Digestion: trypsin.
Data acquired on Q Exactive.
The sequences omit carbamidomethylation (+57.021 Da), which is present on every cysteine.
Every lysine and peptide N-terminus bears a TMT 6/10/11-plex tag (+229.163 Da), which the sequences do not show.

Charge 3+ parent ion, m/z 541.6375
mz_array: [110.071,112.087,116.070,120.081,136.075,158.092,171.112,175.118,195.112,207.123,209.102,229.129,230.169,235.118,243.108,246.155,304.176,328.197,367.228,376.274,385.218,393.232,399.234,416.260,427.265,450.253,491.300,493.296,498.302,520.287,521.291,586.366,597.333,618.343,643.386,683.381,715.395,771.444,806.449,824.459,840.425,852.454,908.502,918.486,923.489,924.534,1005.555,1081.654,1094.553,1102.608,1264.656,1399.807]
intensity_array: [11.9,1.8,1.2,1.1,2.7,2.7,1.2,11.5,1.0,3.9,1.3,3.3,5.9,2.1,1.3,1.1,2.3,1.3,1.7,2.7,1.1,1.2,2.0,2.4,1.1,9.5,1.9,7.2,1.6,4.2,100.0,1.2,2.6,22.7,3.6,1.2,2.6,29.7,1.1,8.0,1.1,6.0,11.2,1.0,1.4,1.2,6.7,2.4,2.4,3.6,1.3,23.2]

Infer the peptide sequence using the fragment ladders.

Precursor record: m/z 541.6375 | charge 3+ | neutral mass 1621.891 Da.

The y series is read from the C-terminus and starts from water plus a proton (19.018):
y1 175.118: +156.100 = R
y2 246.155: +71.037 = A
y4 416.260: +170.105 = a gap consistent with A + V, or G + L/I
y6 586.366: +170.106 = a gap consistent with A + V, or G + L/I
y7 643.386: +57.020 = G
y 771.444: +128.058 = a gap consistent with Q, or A + G
y 908.502: +137.058 = H
y 1005.555: +97.053 = P
y 1102.608: +97.053 = P
Last y -> MH+ (whole peptide): 520.29 = a gap consistent with Q + Y, after taking off the terminal +229.16

Here is the b series, read from the N-terminus and starting from a proton (1.007):
b1 393.232: +392.225 = Y with the terminal +229.16
b2 450.253: +57.021 = G
b3 521.291: +71.038 = A
b4 618.343: +97.052 = P
b5 715.395: +97.052 = P
b6 852.454: +137.059 = H
b7 923.489: +71.035 = A
b 1094.553: +171.064 = a gap consistent with G + N
b 1264.656: +170.103 = a gap consistent with A + V, or G + L/I
The gap from the last b ion to the whole peptide (MH+, less water) is 340.23, which corresponds to an open gap

Across the two ladders, b 923.489 to the complement of y 643.386: 57.03 = G
Across the two ladders, b 1094.553 to the complement of y 586.366: 57.01 = G
Across the two ladders, b 1094.553 to the complement of y 416.260: 113.09 = L/I
Across the two ladders, b 1264.656 to the complement of y 416.260: 57.01 = G
Across the two ladders, b 1264.656 to the complement of y 246.155: 113.09 = L/I

Matched peptide: YGAPPHAGGGIGLAR. Calculated mass: 1621.889 Da. Caveat: nothing in these steps tells L from I.

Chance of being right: 0.99
Identified fragments:
* 521.291 = b3
* 771.444 = y9
* 618.343 = b4
* 110.071 = imm H
* 175.118 = y1
* 908.502 = y10
* 450.253 = b2
* 824.459 = a6
* 493.296 = a3
* 1005.555 = y11
* 852.454 = b6
* 230.169 = cleaved tag
* 207.123 = int. PH-28
* 1102.608 = y12
* 643.386 = y7
* 229.129 = y2-17
* 158.092 = y1-17
* 136.075 = imm Y
* 715.395 = b5
* 416.260 = y4
* 1094.553 = b10
* 235.118 = int. PH
* 399.234 = y4-17
* 112.087 = imm R-17
* 923.489 = b7
* 243.108 = int. AGGG
* 1264.656 = b12
* 209.102 = int. HA
* 393.232 = b1
* 586.366 = y6
* 171.112 = int. GI
* 683.381 = y8-17
* 246.155 = y2
* 195.112 = int. PP